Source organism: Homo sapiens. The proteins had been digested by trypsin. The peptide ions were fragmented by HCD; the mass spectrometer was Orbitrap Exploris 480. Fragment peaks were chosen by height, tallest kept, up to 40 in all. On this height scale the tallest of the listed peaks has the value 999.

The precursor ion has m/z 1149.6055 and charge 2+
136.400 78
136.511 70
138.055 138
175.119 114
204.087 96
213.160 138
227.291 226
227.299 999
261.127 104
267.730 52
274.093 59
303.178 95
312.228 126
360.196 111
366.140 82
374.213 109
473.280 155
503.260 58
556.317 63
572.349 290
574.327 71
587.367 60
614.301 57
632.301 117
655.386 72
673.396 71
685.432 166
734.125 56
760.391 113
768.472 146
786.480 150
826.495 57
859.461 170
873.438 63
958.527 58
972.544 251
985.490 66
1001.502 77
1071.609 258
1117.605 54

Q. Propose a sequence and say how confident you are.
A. IVVLM[+15.9949]LTGEVPEQQLEEAQR
Match probability: 99%

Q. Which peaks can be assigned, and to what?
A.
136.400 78 none
136.511 70 none
138.055 138 none
175.119 114 y1+
204.087 96 none
213.160 138 b2+
227.291 226 none
227.299 999 none
261.127 104 LM[+15.9949] internal
267.730 52 none
274.093 59 none
303.178 95 y2+
312.228 126 b3+
360.196 111 VLM[+15.9949] internal
366.140 82 none
374.213 109 y3+
473.280 155 VLM[+15.9949]L internal
503.260 58 y4+
556.317 63 none
572.349 290 b5+
574.327 71 none
587.367 60 none
614.301 57 y10++
632.301 117 y5+
655.386 72 none
673.396 71 none
685.432 166 b6+
734.125 56 none
760.391 113 none
768.472 146 b7-H2O+
786.480 150 b7+
826.495 57 none
859.461 170 none
873.438 63 y7+
958.527 58 none
972.544 251 b9+
985.490 66 y17-NH3++
1001.502 77 y8+
1071.609 258 b10+
1117.605 54 p-CH4SO++

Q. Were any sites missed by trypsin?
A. None.

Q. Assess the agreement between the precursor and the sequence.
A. The deviation from the calculated m/z of 1149.6041 is +1.2 ppm.

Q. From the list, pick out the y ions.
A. y1, y2, y3, y4, y5, y7, y8 and y10.